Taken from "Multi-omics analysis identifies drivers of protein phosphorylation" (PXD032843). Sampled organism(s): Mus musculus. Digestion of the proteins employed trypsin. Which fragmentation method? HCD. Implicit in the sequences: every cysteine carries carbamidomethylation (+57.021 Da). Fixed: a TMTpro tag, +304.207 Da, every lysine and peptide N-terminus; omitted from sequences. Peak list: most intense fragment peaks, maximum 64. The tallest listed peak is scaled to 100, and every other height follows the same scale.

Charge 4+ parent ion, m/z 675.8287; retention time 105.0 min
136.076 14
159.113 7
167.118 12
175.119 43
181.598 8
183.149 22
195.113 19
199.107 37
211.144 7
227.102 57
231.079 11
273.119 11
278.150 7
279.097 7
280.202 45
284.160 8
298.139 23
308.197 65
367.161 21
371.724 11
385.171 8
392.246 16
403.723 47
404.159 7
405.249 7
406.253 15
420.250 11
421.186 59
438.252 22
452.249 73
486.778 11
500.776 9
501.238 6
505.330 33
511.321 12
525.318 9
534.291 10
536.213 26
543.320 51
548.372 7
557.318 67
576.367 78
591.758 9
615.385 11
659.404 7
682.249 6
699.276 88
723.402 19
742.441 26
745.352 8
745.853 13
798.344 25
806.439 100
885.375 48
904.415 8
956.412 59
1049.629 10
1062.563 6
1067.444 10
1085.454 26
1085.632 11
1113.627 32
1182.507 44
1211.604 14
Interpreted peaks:
mz,ion
136.076,imm. Y
167.118,int PP-CO
175.119,y1
183.149,int PL-CO
195.113,int PP
199.107,int PE-CO
211.144,int PL
227.102,int PE
273.119,y2-NH3
279.097,int YD
298.139,int PEA
308.197,int PPL
385.171,int PEAS
392.246,b1
404.159,y3-NH3
405.249,int PPLP
421.186,y3
505.330,b2
534.291,int PPLPE
536.213,y4
548.372,a3
576.367,b3
591.758,y10(2+)
615.385,int PPLPPL
659.404,b4-CH4SO
682.249,y5-NH3
699.276,y5
723.402,b4
745.352,y13(2+)
745.853,y13(2+) iso1
798.344,y6
806.439,b5-H3PO4
885.375,y7
904.415,b5
956.412,y8
1067.444,y9-H2O
1085.454,y9
1113.627,b8-H3PO4
1182.507,y10
1211.604,b8
Peptide candidates: {"SLAM(ox)T(ph)PPLPPLPEASVYDMDR": "very strong"}
PTMs: oxidation on M4 and phosphorylation on T5
Molecular formula: C110[13C]7H188N25[15N]2O39PS2
Mass error: -2.0 ppm
Intensity explained: 68%
Bond coverage: 15 of 20
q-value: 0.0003
Protein: Sorbin and SH3 domain containing 1 (Sorbs1, A0A5F8MPJ2)
Position in protein: 904-924
Species: Mus musculus
Observed mass: 2699.286 Da